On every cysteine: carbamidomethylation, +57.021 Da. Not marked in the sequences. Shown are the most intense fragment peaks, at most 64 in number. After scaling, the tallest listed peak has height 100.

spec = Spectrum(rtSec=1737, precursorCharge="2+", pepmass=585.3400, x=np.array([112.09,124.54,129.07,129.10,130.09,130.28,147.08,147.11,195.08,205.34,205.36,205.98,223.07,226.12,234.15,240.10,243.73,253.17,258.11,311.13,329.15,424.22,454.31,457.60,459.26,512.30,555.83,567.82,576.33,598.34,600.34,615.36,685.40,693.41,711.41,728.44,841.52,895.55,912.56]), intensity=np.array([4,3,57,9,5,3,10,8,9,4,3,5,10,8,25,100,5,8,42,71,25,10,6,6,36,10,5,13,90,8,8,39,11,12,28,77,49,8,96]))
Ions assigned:
147.11 → y1 +K
234.15 → y2 +S
459.26 → y4 +PQ
615.36 → y5 +R
728.44 → y6 +L
841.52 → y7 +L
912.56 → y8 +A
258.11 → b2 +EQ
329.15 → b3 +A
711.41 → b6 +LLR
129.10 → y1-H2O
130.09 → y1-NH3
598.34 → y5-NH3
512.30 → y9-NH3^2
240.10 → b2-H2O
311.13 → b3-H2O
424.22 → b4-H2O
693.41 → b6-H2O
576.33 → prec-H2O^2
226.12 → int. PQ
112.09 → imm R-NH3
Match: EQALLRPQSK
Probability correct: 90%
Other contenders: none
Mods: none; Elemental formula: C50H88N16O16; Theoretical neutral mass: 1168.6564 Da; Error: +7.7 ppm; Backbone bonds with an ion: 7 of 9; Source protein: Pleckstrin homology domain-containing family A member 1 (PLEKHA1, Q9HB21); Protein positions: 372-381; Species: Homo sapiens; Measured neutral mass: 1168.665 Da; Order not shown by the fragments: E1-Q2, P7-Q8

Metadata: Species of origin: Homo sapiens. Peptides were fragmented with HCD.